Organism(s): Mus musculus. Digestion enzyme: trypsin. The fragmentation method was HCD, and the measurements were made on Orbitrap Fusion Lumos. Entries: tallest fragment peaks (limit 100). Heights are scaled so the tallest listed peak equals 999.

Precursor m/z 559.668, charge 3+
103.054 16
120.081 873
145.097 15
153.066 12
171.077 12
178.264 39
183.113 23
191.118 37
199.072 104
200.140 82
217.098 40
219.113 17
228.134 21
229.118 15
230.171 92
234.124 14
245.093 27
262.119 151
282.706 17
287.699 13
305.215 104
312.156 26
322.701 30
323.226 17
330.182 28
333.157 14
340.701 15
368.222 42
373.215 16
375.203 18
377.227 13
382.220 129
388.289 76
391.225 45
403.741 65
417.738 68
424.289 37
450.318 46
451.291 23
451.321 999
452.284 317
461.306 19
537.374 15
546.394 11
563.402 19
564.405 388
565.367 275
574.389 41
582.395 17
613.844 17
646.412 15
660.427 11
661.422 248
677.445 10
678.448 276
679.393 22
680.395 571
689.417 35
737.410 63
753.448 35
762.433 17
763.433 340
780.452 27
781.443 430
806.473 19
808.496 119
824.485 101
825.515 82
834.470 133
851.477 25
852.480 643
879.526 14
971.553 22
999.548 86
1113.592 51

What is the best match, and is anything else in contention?
[+304.2071]-FLDTAFNLK[+304.2071]
Conf.: 99%

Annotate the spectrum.
120.081,imm. F
191.118,int AF-28
200.140,int NL-28
219.113,int AF
228.134,int NL
229.118,int LD
234.124,int FN-28
262.119,int FN
282.706,y2^2
305.215,intact tag
333.157,int AFN
375.203,int FNL
424.289,a1
451.321,y1
452.284,b1
537.374,a2
546.394,y2-18
564.405,y2
565.367,b2
661.422,y3-17
678.448,y3
680.395,b3
753.448,a4
763.433,b4-18
781.443,b4
808.496,y4-17
824.485,a5
825.515,y4
834.470,b5-18
852.480,b5
879.526,y5-17
971.553,a6
999.548,b6
1113.592,b7

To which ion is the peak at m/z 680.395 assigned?
m/z 680.395 is b3: the first 3 residues (FLD), charge 1+.

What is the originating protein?
2-oxoglutarate dehydrogenase-like, mitochondrial (Ogdhl, E9Q7L0), residues 1014 to 1022.